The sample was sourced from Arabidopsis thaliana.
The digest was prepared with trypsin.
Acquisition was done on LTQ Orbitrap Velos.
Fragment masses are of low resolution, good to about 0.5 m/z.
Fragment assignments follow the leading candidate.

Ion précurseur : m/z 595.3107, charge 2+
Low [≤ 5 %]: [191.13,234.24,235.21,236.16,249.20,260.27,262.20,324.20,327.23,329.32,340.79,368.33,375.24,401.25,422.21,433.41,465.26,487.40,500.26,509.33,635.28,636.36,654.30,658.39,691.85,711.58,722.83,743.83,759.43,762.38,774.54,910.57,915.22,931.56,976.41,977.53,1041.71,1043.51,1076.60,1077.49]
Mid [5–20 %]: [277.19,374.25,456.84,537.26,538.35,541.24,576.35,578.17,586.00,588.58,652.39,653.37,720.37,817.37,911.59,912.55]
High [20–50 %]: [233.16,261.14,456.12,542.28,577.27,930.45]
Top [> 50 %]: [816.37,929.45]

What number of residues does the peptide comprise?
Its length is 9 residues.

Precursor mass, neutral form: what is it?
1188.607 Da, which is the difference m/z − 1.00728 multiplied by 2.

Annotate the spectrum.
ion	m/z
y2 +LK	260.27
y3 +D	375.24
y4 +Y	538.35
y5 +D	653.37
y5^2	327.23
y6 +Y	816.37
y7 +L	929.45
y7^2	465.26
y8 +F	1076.60
b2 +LF	261.14
b3 +L	374.25
b4 +Y	537.26
b5 +D	652.39
b8 +YDL	1043.51
a2	233.16
a4	509.33
y5 M+1	654.30
y6 M+1	817.37

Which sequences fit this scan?
#1 LFLYDYDLK - 99%

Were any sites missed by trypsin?
The peptide contains none.

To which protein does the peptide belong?
DCD (Development and Cell Death) domain protein (At2g32910, F4IUS3), residues 359 to 367; it is shared, with other genes numbering 3.

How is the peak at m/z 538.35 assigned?
m/z 538.35 = y4; the last 4 residues (YDLK), charge 1+.

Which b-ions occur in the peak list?
b2, b3, b4, b5 and b8.